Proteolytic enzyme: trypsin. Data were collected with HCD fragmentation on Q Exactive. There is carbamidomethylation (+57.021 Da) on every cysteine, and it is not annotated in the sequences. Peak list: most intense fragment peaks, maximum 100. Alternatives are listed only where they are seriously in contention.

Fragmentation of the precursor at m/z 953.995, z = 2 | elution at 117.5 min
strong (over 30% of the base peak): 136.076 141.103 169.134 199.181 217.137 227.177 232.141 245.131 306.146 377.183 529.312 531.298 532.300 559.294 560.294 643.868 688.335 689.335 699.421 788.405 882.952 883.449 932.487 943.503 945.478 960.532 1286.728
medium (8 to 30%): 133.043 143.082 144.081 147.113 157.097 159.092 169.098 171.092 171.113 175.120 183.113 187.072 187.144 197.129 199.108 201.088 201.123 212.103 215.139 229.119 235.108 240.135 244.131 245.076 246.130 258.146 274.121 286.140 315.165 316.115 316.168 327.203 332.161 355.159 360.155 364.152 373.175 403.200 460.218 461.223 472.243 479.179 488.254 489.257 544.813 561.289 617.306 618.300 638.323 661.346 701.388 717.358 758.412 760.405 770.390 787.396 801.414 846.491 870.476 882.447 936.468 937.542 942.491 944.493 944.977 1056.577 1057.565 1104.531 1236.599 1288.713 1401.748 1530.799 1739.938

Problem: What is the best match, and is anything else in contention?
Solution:
  [+43.0058]-VYAEDPTKNFGLPSIGR	0.90

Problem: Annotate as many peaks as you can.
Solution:
175.120 → y1
232.141 → y2
529.312 → y5
699.421 → y7
846.491 → y8
960.532 → y9
544.813 → y10 2+
1286.728 → y12
643.868 → y12 2+
1401.748 → y13
701.388 → y13 2+
1530.799 → y14
801.414 → y15 2+
882.952 → y16 2+
143.082 → b1
306.146 → b2
377.183 → b3
943.503 → y9-NH3
944.977 → precursor-H2O 2+
945.478 → precursor-NH3 2+
240.135 → int(SIG-H2O)
258.146 → int(SIG)
316.115 → int(AED)
327.203 → int(PTK)
364.152 → int(YAE)
479.179 → int(YAED)
136.076 → Imm-Y
883.449 → y16 2+ M+1

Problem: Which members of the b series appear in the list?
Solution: b1, b2 and b3.

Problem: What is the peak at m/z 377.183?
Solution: The peak at m/z 377.183 comes from b3, that is, the first 3 residues (VYA), charge 1+.

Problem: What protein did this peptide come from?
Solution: Propionyl-CoA carboxylase alpha chain, mitochondrial (NEMVEDRAFT_v1g171935, A7SLP5), residues 375 to 391.